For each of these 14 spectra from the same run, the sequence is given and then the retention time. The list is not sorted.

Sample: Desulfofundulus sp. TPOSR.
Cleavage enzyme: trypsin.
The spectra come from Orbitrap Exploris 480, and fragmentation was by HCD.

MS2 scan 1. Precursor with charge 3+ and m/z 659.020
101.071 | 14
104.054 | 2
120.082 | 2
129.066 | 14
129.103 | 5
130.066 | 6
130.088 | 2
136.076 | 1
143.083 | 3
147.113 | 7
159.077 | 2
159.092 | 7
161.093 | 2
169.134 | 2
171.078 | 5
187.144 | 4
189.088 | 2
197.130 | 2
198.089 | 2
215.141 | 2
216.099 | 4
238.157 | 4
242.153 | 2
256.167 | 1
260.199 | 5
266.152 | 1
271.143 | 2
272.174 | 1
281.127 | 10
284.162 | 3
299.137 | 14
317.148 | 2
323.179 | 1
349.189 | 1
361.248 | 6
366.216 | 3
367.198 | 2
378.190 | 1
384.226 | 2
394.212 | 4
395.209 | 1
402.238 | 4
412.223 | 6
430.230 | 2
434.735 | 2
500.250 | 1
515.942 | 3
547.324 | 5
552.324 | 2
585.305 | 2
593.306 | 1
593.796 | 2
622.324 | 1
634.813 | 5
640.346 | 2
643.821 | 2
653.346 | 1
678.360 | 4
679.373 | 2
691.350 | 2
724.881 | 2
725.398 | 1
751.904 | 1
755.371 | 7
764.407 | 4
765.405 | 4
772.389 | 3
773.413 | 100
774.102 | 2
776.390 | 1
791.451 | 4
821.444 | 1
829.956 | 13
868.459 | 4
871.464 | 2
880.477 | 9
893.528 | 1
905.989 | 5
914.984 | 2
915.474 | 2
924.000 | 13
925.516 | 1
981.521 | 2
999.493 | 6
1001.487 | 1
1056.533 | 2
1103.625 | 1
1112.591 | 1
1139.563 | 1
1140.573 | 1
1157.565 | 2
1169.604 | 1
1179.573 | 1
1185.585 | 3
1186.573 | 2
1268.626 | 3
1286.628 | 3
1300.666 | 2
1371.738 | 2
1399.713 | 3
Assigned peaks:
101.071 a2
104.054 imm(M)
129.066 b2
129.103 y1-H2O
130.088 y1-NH3
147.113 y1
159.077 int. AS
159.092 imm(W)
161.093 int. ST-CO
171.078 int. ST-H2O
187.144 int. TI-CO
189.088 int. ST
197.130 int. TI-H2O
198.089 b3-H2O
215.141 int. TI
216.099 b3
260.199 y2
299.137 b4-H2O
317.148 b4
361.248 y3
402.238 a5
412.223 b5-H2O
430.230 b5
547.324 y4
640.346 b13-H2O²⁺
653.346 precursor-NH3³⁺
678.360 y5
724.881 y12²⁺
764.407 y13-H2O²⁺
773.413 y13²⁺
791.451 y6
821.444 y14-NH3²⁺
829.956 y14²⁺
871.464 y15-H2O²⁺
880.477 y15²⁺
914.984 b17²⁺
915.474 y16-NH3²⁺
924.000 y16²⁺
1179.573 y10
Proposed sequence: GASTIPLRGSEDIMWTIK [very strong]
Recorded at 33.0 min

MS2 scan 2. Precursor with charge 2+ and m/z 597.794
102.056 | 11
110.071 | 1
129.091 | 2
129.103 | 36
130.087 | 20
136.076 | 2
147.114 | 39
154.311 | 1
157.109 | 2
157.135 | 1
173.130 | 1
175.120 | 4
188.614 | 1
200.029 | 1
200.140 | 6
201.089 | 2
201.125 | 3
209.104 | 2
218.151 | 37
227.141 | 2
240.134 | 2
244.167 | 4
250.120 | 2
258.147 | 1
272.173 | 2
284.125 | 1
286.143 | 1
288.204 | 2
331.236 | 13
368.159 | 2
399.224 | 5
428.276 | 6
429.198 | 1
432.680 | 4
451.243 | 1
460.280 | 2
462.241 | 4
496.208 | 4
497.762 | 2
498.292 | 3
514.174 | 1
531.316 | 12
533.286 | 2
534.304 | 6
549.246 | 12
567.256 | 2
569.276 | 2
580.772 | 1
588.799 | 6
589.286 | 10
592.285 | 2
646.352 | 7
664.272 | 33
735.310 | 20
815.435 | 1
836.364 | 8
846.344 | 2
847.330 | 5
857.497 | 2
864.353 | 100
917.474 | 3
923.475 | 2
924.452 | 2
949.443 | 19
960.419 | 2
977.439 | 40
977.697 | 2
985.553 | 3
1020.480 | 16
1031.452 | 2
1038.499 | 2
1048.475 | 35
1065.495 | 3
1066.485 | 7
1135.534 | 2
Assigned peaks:
102.056 imm(E)
129.103 y1-H2O
130.087 y1-NH3
136.076 imm(Y)
147.114 y1
200.140 y2-H2O
201.089 int. AE
201.125 y2-NH3
218.151 y2
331.236 y3
368.159 b6²⁺
429.198 int. DAEL
432.680 b7²⁺
460.280 y4
531.316 y5
549.246 b4
589.286 precursor-NH3²⁺
664.272 b5
735.310 b6
836.364 a7
846.344 b7-H2O
847.330 b7-NH3
864.353 b7
949.443 a8
960.419 b8-NH3
977.439 b8
1020.480 a9
1031.452 b9-NH3
1048.475 b9
Proposed sequence: RNYDDAELAK [very strong]
Recorded at 11.3 min

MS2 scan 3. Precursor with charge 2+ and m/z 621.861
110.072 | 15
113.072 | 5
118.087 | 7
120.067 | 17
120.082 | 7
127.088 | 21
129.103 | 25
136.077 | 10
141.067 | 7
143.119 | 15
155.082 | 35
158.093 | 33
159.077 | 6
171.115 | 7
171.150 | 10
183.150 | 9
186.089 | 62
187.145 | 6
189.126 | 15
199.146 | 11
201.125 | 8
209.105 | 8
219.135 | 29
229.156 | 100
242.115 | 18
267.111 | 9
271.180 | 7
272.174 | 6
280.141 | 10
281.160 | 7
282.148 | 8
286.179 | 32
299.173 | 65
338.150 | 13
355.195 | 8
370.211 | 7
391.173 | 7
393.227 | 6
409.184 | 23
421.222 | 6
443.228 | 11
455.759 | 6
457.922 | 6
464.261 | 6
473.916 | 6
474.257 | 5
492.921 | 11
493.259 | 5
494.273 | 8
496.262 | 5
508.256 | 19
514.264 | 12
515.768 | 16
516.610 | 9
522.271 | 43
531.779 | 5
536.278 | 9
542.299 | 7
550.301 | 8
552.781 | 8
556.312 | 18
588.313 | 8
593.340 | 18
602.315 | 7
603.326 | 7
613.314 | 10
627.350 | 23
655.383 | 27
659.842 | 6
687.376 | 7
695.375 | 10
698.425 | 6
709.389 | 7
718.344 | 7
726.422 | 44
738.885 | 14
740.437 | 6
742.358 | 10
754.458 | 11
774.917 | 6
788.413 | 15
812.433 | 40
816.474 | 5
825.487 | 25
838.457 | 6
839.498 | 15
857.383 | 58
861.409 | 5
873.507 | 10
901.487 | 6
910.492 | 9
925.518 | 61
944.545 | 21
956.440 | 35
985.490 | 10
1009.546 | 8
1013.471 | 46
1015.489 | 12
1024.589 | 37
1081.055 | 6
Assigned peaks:
120.067 y1
158.093 a2
186.089 b2
201.125 y2-H2O
219.135 y2
271.180 a3
281.160 b3-H2O
282.148 b3-NH3
299.173 b3
370.211 b4
464.261 y10-NH3²⁺
812.433 b9
873.507 y9
925.518 b10
944.545 y10
1024.589 b11
Proposed sequence: NAIAGADKAIVVT [very strong]
Recorded at 21.5 min

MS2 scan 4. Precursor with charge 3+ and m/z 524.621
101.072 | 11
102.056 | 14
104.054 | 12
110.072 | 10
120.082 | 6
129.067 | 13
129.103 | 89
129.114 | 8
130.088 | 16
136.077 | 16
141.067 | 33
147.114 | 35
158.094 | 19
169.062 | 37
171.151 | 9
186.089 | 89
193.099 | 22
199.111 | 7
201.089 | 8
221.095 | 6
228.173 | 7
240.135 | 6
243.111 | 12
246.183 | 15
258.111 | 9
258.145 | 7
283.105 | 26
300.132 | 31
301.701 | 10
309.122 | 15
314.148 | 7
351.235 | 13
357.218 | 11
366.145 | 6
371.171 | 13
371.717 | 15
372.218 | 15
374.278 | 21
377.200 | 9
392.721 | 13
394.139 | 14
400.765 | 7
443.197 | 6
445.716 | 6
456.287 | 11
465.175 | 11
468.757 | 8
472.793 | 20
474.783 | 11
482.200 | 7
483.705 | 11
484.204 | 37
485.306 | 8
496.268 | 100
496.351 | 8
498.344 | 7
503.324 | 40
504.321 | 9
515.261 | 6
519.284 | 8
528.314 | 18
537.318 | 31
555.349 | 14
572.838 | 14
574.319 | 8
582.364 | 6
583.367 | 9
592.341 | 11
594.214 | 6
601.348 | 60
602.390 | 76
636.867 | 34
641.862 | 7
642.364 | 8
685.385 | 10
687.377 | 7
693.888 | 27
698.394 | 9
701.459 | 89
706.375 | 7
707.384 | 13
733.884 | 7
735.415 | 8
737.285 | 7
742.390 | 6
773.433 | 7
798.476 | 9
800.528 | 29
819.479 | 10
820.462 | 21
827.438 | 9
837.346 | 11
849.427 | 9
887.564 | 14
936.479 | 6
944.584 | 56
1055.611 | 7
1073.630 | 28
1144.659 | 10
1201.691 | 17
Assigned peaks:
101.072 int. AG-CO
102.056 imm(E)
129.067 int. AG
129.103 y1-H2O
130.088 y1-NH3
147.114 y1
158.094 a2
169.062 b2-NH3
186.089 b2
201.089 int. AE
228.173 y2-H2O
240.135 int. EK-H2O
243.111 int. NAG
246.183 y2
258.111 int. GAE
258.145 int. EK
283.105 b3-NH3
300.132 b3
301.701 y5²⁺
314.148 int. NAGA
351.235 y6²⁺
357.218 int. VEK
371.171 b4
374.278 y3
400.765 y7²⁺
456.287 int. VVEK
472.793 y9²⁺
482.200 b6-NH3
485.306 y4-H2O
503.324 y4
528.314 y10-H2O²⁺
537.318 y10²⁺
572.838 y11²⁺
592.341 y12-H2O²⁺
601.348 y12²⁺
602.390 y5
636.867 y13²⁺
685.385 y14-NH3²⁺
693.888 y14²⁺
701.459 y6
742.390 y15-NH3²⁺
800.528 y7
887.564 y8
944.584 y9
1055.611 y10-H2O
1073.630 y10
1144.659 y11
1201.691 y12
Proposed sequence: ANNAGAEGSVVVEKVK [very strong]
Recorded at 14.0 min

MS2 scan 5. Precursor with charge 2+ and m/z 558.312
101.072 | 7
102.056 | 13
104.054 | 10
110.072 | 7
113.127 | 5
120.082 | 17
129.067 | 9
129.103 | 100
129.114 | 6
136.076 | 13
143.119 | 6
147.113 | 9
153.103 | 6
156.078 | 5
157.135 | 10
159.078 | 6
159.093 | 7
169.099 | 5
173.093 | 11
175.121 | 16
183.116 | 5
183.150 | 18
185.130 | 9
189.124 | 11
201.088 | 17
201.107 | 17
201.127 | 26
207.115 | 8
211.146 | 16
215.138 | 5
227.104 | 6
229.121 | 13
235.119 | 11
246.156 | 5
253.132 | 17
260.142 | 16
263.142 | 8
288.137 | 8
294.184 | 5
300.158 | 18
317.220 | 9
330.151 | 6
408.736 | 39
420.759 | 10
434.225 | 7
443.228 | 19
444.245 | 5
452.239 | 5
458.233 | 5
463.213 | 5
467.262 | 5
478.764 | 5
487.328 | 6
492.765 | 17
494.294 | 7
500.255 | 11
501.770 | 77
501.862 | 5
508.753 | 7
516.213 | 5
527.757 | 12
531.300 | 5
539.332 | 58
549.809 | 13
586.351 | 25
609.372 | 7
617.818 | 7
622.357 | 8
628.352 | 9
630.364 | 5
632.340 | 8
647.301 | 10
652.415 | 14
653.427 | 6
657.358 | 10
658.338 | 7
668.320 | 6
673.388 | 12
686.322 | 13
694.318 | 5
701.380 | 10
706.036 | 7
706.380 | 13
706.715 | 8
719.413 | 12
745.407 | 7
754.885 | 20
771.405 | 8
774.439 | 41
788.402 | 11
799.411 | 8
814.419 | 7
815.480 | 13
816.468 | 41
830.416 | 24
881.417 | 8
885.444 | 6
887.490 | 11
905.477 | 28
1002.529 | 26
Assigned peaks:
102.056 imm(E)
104.054 imm(M)
183.150 a2
189.124 y2
211.146 b2
300.158 int. EGL
317.220 y3
330.151 int. PMT
443.228 b4
487.328 y5
492.765 y10-H2O²⁺
500.255 b5
501.770 y10²⁺
516.213 int. PMTGE
668.320 b7-H2O
673.388 y7
686.322 b7
774.439 y8
799.411 b8
905.477 y9
1002.529 y10
Proposed sequence: IPMTGEGLKAV [very strong]
Recorded at 23.9 min

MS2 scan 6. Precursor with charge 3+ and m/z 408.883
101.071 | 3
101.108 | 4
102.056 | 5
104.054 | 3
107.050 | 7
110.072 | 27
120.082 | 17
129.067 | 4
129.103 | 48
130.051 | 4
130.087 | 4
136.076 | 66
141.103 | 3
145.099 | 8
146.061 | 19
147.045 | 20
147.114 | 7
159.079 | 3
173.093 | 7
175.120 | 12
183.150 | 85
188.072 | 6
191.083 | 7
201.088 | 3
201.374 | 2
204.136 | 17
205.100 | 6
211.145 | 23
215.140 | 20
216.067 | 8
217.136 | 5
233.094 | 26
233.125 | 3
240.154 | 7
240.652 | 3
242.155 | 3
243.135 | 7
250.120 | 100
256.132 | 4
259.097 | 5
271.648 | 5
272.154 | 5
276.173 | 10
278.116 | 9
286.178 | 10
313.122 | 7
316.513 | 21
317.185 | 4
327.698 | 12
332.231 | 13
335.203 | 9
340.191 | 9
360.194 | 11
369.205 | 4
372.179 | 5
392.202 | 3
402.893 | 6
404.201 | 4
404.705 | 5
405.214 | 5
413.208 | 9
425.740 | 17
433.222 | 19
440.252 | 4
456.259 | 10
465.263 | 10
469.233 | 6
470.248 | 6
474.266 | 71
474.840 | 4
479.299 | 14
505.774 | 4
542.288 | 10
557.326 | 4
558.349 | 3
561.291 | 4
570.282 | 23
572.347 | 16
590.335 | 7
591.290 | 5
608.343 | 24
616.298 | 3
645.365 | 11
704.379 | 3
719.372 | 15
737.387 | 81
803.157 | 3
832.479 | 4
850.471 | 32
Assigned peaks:
101.108 imm(K)
102.056 imm(E)
120.082 imm(F)
129.103 y1-H2O
130.087 y1-NH3
136.076 imm(Y)
147.114 y1
183.150 int. PI-CO
204.136 y2
211.145 int. PI
215.140 int. IE-CO
240.154 y4²⁺
243.135 int. IE
250.120 a2
276.173 int. FK
278.116 b2
316.513 y8³⁺
332.231 y3
340.191 int. PIE
360.194 y6-H2O²⁺
372.179 int. IEE
405.214 int. EFK
425.740 y7²⁺
465.263 y8-H2O²⁺
469.233 int. PIEE
474.266 y8²⁺
479.299 y4
590.335 y5-H2O
608.343 y5
616.298 int. PIEEF
719.372 y6-H2O
737.387 y6
850.471 y7
Proposed sequence: NYPIEEFKGK [very strong]
Recorded at 19.2 min

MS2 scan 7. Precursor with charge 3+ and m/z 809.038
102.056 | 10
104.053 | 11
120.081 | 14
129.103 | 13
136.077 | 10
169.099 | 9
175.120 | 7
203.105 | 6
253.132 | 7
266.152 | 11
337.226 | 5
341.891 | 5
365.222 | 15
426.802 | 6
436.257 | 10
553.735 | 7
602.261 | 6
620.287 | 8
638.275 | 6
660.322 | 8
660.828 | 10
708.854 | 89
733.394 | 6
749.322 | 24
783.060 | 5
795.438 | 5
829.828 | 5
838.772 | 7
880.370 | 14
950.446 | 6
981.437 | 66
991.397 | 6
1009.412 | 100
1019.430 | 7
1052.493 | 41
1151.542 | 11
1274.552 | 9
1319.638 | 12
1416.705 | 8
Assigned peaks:
102.056 imm(E)
104.053 imm(M)
120.081 imm(F)
136.077 imm(Y)
169.099 int. PA
175.120 y1
253.132 b4²⁺
266.152 int. PPA
365.222 int. PPAV
436.257 int. PPAVA
553.735 b9²⁺
602.261 b10²⁺
620.287 b5
660.322 y12²⁺
660.828 y12²⁺+i
708.854 y13²⁺
749.322 b6
880.370 b7
981.437 y8
991.397 b8-H2O
1009.412 b8
1052.493 y9
1151.542 y10
1274.552 b11
1319.638 y12
1416.705 y13
Proposed sequence: RYNADEMEPPAVAGDNMEFLR [very strong]
Recorded at 31.2 min

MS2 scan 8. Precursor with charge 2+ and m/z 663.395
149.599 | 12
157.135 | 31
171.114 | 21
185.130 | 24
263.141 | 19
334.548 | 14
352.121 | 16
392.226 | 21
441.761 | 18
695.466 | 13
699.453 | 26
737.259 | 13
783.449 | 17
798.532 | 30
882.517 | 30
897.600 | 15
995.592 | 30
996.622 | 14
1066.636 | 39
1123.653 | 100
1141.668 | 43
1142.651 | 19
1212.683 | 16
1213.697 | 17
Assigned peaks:
157.135 a2
171.114 int. GL
185.130 b2
392.226 b7²⁺
441.761 b8²⁺
699.453 y7
783.449 b7
798.532 y8
882.517 b8
897.600 y9
995.592 b9
1066.636 b10
1123.653 b11
1141.668 y11
1212.683 y12
1213.697 y12+i
Proposed sequence: IADEVVRVIAGLA [very strong]
Recorded at 44.3 min

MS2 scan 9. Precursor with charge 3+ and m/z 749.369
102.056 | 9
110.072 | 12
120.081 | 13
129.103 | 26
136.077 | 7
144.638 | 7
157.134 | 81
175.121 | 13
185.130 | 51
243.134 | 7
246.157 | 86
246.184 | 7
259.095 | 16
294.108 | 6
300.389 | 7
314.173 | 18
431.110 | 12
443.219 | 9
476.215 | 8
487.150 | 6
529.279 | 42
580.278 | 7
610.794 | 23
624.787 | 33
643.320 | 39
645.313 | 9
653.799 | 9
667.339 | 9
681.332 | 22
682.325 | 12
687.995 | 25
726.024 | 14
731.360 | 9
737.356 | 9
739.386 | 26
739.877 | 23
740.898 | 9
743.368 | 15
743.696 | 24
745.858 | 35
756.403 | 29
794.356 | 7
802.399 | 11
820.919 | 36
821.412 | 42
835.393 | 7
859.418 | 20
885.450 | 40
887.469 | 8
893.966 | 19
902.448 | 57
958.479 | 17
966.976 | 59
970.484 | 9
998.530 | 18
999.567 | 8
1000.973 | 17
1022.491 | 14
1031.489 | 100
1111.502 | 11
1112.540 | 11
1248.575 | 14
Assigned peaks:
102.056 imm(E)
110.072 imm(H)
136.077 imm(Y)
157.134 a2
175.121 y1
185.130 b2
243.134 int. LE
246.157 y2
259.095 int. EE
314.173 b3
443.219 b4
529.279 y5
624.787 b10²⁺
643.320 y6
681.332 b11²⁺
687.995 y17³⁺
739.386 y13²⁺
743.368 precursor-H2O³⁺
743.696 precursor-NH3³⁺
745.858 b12²⁺
756.403 y7
802.399 b13²⁺
820.919 y14²⁺
859.418 b14²⁺
885.450 y8
902.448 y15²⁺
966.976 y16²⁺
998.530 y9
1000.973 b17²⁺
1022.491 y17-H2O²⁺
1031.489 y17²⁺
1111.502 b9
1248.575 b10
Proposed sequence: ALEEYYGREHLEINPADAR [very strong]
Recorded at 23.9 min

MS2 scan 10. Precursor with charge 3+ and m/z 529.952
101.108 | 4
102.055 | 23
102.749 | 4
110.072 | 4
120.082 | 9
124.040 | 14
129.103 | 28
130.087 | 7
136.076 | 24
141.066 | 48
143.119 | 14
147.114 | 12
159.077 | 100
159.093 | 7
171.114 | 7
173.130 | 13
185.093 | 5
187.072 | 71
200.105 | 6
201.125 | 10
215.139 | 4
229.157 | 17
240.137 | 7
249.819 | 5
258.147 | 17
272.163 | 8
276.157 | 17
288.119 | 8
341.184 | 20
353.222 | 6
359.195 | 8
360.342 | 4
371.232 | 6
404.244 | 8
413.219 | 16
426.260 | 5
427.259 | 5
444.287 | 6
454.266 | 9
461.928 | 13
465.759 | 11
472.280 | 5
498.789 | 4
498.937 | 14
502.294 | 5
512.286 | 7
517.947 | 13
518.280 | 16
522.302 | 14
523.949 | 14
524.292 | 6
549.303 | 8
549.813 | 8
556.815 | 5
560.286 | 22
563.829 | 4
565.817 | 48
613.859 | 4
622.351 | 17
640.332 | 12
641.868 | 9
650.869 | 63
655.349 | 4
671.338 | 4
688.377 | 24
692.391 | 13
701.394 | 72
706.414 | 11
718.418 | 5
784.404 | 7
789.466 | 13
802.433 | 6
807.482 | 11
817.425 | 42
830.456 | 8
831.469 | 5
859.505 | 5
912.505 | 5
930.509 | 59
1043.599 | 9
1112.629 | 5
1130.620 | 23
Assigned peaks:
101.108 imm(K)
102.055 imm(E)
110.072 imm(H)
120.082 imm(F)
129.103 y1-H2O
130.087 y1-NH3
143.119 int. GL-CO
147.114 y1
159.077 a2
171.114 int. GL
173.130 int. LS-CO
187.072 b2
201.125 int. LS
258.147 y2-H2O
272.163 int. TGL
276.157 y2
288.119 b3
353.222 int. IEK-H2O
359.195 int. TGLS
371.232 int. IEK
413.219 y3
465.759 y7²⁺
522.302 y8²⁺
523.949 precursor-H2O³⁺
556.815 y9-H2O²⁺
560.286 y4
565.817 y9²⁺
640.332 b7-H2O
641.868 y11-H2O²⁺
650.869 y11²⁺
688.377 y5
692.391 y12-H2O²⁺
701.394 y12²⁺
817.425 y6
912.505 y7-H2O
930.509 y7
1043.599 y8
1130.620 y9
Proposed sequence: GETGLSIIEKFHEK [very strong]
Recorded at 26.4 min

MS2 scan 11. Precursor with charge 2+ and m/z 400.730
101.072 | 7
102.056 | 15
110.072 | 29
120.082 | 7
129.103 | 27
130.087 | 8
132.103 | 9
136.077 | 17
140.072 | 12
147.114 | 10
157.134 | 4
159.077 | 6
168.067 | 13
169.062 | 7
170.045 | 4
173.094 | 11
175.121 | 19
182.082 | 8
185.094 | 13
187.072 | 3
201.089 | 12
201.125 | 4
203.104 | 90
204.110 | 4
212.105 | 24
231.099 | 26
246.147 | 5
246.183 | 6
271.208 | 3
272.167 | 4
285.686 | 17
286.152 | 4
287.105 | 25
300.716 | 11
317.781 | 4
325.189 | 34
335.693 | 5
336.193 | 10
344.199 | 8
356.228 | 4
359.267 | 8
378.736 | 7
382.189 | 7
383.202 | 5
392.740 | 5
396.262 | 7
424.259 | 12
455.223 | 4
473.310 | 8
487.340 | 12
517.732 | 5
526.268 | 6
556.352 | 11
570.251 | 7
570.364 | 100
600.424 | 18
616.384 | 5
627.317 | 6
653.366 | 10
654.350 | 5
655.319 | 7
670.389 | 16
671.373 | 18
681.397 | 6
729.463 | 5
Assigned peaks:
102.056 imm(E)
129.103 y1-H2O
130.087 y1-NH3
147.114 y1
203.104 a2
231.099 b2
246.183 y2
285.686 y5²⁺
325.189 int. PNI
359.267 y3
424.259 int. PNIV
473.310 y4
570.364 y5
654.350 b6
681.397 y6-H2O
Proposed sequence: TEPNIVK [very strong]
Recorded at 11.0 min

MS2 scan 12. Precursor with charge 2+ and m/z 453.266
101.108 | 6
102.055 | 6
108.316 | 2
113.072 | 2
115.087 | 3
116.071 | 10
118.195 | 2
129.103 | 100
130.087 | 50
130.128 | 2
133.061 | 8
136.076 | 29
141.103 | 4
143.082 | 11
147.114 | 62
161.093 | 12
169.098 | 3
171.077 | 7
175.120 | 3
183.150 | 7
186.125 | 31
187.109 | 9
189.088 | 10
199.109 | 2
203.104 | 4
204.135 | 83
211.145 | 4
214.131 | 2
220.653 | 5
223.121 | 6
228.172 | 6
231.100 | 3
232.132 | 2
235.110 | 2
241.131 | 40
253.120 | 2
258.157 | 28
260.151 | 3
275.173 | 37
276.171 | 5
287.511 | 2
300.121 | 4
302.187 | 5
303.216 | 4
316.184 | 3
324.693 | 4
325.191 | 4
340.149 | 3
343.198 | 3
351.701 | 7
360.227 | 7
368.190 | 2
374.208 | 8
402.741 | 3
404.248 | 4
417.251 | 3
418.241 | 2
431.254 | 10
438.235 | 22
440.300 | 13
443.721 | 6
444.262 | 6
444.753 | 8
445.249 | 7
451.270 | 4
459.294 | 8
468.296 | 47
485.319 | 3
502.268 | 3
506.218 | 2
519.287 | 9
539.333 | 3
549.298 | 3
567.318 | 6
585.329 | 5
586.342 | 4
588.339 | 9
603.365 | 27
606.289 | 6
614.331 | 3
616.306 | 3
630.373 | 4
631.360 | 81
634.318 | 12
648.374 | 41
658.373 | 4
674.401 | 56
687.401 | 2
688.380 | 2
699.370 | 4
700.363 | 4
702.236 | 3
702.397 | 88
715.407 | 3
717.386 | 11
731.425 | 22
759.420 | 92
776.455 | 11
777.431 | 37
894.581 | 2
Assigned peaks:
101.108 imm(K)
129.103 y1-H2O
130.087 y1-NH3
136.076 imm(Y)
147.114 y1
183.150 int. PI-CO
186.125 y2-H2O
187.109 y2-NH3
204.135 y2
211.145 int. PI
235.110 int. YA
241.131 b2-NH3
258.157 b2
275.173 y3
316.184 b5²⁺
324.693 y6²⁺
351.701 b6²⁺
374.208 int. PIY
402.741 y7²⁺
438.235 y4
440.300 a4
444.262 precursor-H2O²⁺
444.753 precursor-NH3²⁺
445.249 int. PIYA
451.270 b4-NH3
468.296 b4
502.268 int. PIYAG
603.365 a5
614.331 b5-NH3
631.360 b5
648.374 y6
674.401 a6
702.397 b6
731.425 a7
759.420 b7
Proposed sequence: TRPIYAGK [very strong]
Recorded at 9.0 min

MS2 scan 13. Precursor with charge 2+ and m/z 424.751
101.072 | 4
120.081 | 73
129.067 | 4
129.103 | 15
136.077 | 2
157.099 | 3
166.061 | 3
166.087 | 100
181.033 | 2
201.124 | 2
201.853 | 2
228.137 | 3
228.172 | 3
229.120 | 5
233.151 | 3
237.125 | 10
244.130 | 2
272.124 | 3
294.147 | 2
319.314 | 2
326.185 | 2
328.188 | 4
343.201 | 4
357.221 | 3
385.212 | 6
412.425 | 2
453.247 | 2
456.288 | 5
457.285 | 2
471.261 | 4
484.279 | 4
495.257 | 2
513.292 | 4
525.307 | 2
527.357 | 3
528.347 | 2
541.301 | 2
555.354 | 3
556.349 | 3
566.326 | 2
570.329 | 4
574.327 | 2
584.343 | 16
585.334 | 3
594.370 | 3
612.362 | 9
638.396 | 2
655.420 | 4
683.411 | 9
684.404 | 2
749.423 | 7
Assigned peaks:
101.072 int. GA-CO
120.081 imm(F)
129.067 int. GA
129.103 int. VG-CO
157.099 int. VG
166.087 y1
201.124 int. DL-CO
228.137 int. VGA
228.172 b2
229.120 int. DL
237.125 y2
244.130 int. KD
294.147 y3
328.188 int. DLV
343.201 b3
385.212 int. DLVG
456.288 b4
527.357 a5
555.354 b5
594.370 b6-H2O
655.420 a7
683.411 b7
749.423 y7
Proposed sequence: VKDLVGAF [very strong]
Recorded at 27.3 min

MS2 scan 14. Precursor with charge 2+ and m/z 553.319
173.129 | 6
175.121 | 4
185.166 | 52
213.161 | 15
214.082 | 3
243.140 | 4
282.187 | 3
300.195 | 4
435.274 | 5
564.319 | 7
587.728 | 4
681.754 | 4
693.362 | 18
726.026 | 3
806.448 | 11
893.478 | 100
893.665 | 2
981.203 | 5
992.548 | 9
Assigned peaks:
175.121 y1
185.166 a2
213.161 b2
282.187 b3-H2O
300.195 b3
435.274 y3
564.319 y4
693.362 y5
806.448 y6
893.478 y7
992.548 y8
Proposed sequence: LVSLEELFR [very strong]
Recorded at 43.2 min